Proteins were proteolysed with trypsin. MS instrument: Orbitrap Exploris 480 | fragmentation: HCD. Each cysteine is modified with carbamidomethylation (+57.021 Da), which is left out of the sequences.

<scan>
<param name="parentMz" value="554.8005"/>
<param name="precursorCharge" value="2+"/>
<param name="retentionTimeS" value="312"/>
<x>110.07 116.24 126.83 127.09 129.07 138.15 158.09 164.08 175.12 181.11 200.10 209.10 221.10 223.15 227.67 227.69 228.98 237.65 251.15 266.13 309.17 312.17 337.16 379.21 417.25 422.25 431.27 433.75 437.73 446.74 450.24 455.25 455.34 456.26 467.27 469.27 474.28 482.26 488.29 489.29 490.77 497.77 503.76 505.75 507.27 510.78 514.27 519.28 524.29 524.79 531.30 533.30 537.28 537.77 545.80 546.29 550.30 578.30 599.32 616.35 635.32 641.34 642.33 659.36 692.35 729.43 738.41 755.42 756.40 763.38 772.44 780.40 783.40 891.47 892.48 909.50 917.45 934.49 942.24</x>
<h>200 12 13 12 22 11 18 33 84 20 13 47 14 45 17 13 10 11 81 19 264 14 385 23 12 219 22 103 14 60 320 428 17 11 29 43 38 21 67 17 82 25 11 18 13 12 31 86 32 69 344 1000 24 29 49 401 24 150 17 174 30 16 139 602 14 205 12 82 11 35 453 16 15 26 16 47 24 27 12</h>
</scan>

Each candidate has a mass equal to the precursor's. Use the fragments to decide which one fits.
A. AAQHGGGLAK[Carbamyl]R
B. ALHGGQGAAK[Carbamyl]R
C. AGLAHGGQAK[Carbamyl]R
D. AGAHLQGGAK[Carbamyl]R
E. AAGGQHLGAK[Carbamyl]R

Selected: D, AGAHLQGGAK[Carbamyl]R. Match counts for b and y ions: 6 for A, 8 for B, 11 for C, 19 for D and 11 for E.

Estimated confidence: 90%
Explained peaks: [(110.07, "immonium H"), (129.07, "b(2)"), (158.09, "y(1)-NH3"), (175.12, "y(1)"), (181.11, "AH-CO internal"), (200.10, "b(3)"), (209.10, "AH internal"), (223.15, "HL-CO internal"), (251.15, "HL internal"), (266.13, "GAH internal"), (309.17, "a(4)"), (337.16, "b(4)"), (379.21, "HLQ internal"), (417.25, "y(3)"), (422.25, "a(5)"), (446.74, "y(8)-NH3++"), (450.24, "b(5)"), (455.25, "y(8)++"), (474.28, "y(4)"), (482.26, "y(9)-NH3++"), (490.77, "y(9)++"), (514.27, "y(5)-NH3"), (519.28, "y(10)++"), (531.30, "y(5)"), (545.80, "precursor-H2O++"), (546.29, "precursor-NH3++"), (550.30, "a(6)"), (578.30, "b(6)"), (635.32, "b(7)"), (642.33, "y(6)-NH3"), (659.36, "y(6)"), (692.35, "b(8)"), (755.42, "y(7)-NH3"), (763.38, "b(9)"), (772.44, "y(7)"), (909.50, "y(8)"), (917.45, "b(10)-NH3"), (934.49, "b(10)")]